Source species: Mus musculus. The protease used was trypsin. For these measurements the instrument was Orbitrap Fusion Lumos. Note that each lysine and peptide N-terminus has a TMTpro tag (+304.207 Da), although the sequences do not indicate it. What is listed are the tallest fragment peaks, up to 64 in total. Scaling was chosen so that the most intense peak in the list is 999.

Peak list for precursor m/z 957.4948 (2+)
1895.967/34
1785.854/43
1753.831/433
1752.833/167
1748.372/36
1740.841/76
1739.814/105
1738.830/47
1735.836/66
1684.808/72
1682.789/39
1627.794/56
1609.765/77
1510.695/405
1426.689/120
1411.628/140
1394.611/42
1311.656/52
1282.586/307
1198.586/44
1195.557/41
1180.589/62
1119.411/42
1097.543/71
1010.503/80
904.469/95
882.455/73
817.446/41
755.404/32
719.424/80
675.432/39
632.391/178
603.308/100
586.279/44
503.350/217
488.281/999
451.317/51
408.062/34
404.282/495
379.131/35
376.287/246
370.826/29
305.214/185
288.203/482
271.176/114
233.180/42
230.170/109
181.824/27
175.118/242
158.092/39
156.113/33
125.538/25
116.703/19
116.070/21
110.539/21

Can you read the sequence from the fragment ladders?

Precursor m/z 957.4948 at 2+ works out to 1912.975 Da neutral mass.

y ladder, starting at 19.018 for water plus a proton, read from the C-terminus:
y1 175.118: +156.100 = R
y2 288.203: +113.085 = L/I
y4 488.281: +200.078 = maybe A + E, or C + P; order not shown
y5 603.308: +115.027 = D
y7 817.446: +214.138 = maybe L/I + T; order not shown
y8 904.469: +87.023 = S
y? 1195.557: +291.088 = an unresolved gap
y? 1282.586: +87.029 = S
y? 1411.628: +129.042 = E
y? 1510.695: +99.067 = V
Final y -> MH+: 403.29 = V with the terminal +304.21

b series, N-terminal end first, starting from the mass of a proton (1.007):
b1 404.282: +403.275 = V with the terminal +304.21
b2 503.350: +99.068 = V
b3 632.391: +129.041 = E
b4 719.424: +87.033 = S
b5 882.455: +163.031 = M(+31.99)
b6 1010.503: +128.048 = Q
b7 1097.543: +87.040 = S
b8 1198.586: +101.043 = T
b9 1311.656: +113.070 = L/I
b10 1426.689: +115.033 = D

From these steps alone: VVESM(diox)QSTLD<200.078>LR. L is written for L/I.

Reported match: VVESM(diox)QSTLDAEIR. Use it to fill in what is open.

The gap of 200.078 is AE, calculated 200.080.
Whole peptide: calculated 1912.974 Da, measured 1912.975.

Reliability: 0.90
Identified fragments: y1-NH3 158.092; y1 175.118; y2-NH3 271.176; y2 288.203; whole tag 305.214; a1 376.287; b1 404.282; y4 488.281; b2 503.350; y5-NH3 586.279; y5 603.308; b3 632.391; b4 719.424; y7 817.446; b5 882.455; y8 904.469; b6 1010.503; b7 1097.543; b8-H2O 1180.589; y10 1195.557; b8 1198.586; y11 1282.586; b9 1311.656; y12-NH3 1394.611; y12 1411.628; b10 1426.689; y13 1510.695; b12-NH3 1609.765